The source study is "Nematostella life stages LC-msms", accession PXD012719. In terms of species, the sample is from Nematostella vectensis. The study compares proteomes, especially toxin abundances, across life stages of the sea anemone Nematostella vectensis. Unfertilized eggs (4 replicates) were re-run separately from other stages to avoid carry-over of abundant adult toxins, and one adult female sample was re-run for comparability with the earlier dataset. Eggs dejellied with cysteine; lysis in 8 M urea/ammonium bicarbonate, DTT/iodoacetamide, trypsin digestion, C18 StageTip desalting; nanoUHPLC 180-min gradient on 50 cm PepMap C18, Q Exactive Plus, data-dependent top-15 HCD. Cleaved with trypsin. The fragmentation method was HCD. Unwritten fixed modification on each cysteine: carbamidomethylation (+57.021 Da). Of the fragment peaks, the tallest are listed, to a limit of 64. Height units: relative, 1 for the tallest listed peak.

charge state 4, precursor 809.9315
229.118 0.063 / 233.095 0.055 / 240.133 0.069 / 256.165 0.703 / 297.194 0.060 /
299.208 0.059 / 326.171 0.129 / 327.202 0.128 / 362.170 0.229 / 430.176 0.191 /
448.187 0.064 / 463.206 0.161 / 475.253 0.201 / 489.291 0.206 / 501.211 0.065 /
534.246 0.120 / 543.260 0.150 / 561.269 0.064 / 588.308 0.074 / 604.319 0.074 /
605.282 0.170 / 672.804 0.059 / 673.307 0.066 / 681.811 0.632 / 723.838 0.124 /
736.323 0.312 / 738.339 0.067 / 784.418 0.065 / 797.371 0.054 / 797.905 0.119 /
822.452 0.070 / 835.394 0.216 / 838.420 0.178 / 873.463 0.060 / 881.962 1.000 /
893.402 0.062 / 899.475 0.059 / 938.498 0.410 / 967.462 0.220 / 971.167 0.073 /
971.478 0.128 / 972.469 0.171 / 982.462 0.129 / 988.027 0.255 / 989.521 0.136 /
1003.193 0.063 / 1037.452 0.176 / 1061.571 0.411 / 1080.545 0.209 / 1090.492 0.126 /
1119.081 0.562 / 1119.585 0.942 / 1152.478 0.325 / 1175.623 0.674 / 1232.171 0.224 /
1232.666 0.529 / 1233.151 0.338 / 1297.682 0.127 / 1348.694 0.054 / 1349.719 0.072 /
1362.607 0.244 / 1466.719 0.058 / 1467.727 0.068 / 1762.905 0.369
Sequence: AALAGGTTMIIDFVIPAKGESLLEAYDKWR
P(correct): 0.99
Modified residues: none | Monoisotopic mass: 3235.6951 Da | Precursor error: +0.5 ppm | Explained intensity: 62% | Cleavages seen: 17 of 29 | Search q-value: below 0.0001 | Order not fixed by the main ion series: A1-L3, G5-T8, P16-A17, G19-L22, A25-Y26, K28-R30
Fragment ions:
mz,ion
881.962,y15++
1119.585,y19++ 13C
256.165,b3
1175.623,y20++
1119.081,y19++
1232.666,y21++ 13C
1061.571,y18++
938.498,y16++
1762.905,y15
988.027,y17++
362.170,int. DFV
1232.171,y21++
967.462,y7
1080.545,y8
489.291,y3
475.253,int. IDFV
838.420,y6
327.202,b4
1297.682,y22++
797.905,y13++
604.319,y4
588.308,y15+++
1467.727,y12 13C
229.118,int. ID
297.194,int. PAK
299.208,a4
1466.719,y12
233.095,int. TM